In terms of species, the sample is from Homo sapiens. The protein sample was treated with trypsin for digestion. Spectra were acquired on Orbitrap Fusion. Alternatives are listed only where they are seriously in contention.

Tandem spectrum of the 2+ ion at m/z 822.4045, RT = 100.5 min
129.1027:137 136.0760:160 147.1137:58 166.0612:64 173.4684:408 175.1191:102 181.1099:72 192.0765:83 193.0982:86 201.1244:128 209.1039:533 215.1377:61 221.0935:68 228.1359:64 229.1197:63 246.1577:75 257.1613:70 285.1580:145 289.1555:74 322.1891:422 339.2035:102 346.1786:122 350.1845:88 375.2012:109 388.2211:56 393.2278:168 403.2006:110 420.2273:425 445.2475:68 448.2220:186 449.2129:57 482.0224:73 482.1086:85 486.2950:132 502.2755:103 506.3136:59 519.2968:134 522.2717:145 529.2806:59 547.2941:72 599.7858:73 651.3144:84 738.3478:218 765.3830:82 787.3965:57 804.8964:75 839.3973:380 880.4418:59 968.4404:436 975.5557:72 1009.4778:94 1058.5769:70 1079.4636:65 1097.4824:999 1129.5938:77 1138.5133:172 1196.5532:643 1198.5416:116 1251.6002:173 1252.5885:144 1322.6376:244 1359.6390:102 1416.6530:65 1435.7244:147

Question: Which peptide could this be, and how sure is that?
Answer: AHLALEEDLNSEFR (prob. 99%)

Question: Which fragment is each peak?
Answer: y1 175.1191; a2 181.1099; b2 209.1039; b3 322.1891; b4 393.2278; b5 506.3136; y8 1009.4778; y9 1138.5133; y10 1251.6002; b12 1322.6376; y12 1435.7244
Probably co-isolated: GGLGYVEETSEFEAR (2+), giving b3 228.1359; y2 246.1577; b4 285.1580; y3 375.2012; b5 448.2220; y4 522.2717; b6 547.2941; y5 651.3144; y6 738.3478; y7 839.3973; y8 968.4404; y9 1097.4824; y10 1196.5532